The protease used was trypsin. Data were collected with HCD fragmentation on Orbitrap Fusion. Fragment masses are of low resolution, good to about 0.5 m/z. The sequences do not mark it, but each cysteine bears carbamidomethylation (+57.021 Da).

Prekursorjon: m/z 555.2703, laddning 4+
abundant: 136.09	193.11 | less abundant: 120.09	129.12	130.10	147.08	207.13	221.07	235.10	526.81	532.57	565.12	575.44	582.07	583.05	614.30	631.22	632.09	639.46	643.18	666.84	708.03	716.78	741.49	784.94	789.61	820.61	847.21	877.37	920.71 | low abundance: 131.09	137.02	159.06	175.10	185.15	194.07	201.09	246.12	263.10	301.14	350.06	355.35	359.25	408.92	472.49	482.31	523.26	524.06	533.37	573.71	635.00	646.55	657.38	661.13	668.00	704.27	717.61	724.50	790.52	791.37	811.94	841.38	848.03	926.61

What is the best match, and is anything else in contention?
GYASFDYHQIGYREGDLVK, probability 99%

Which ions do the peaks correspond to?
mz,ion
120.09,imm(F)
129.12,y1-H2O
130.10,y1-NH3
136.09,imm(Y)
147.08,y1
193.11,a2
221.07,b2
246.12,y2
359.25,y3
408.92,y7^2
565.12,y14^3
575.44,y10^2
614.30,y15^3
639.46,y11^2
643.18,y16^3
666.84,y17^3
708.03,y12^2
789.61,y13^2
847.21,y14^2
920.71,y15^2

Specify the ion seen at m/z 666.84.
The annotation at m/z 666.84 is y17^3, which stands for the last 17 residues (ASFDYHQIGYREGDLVK), charge 3+.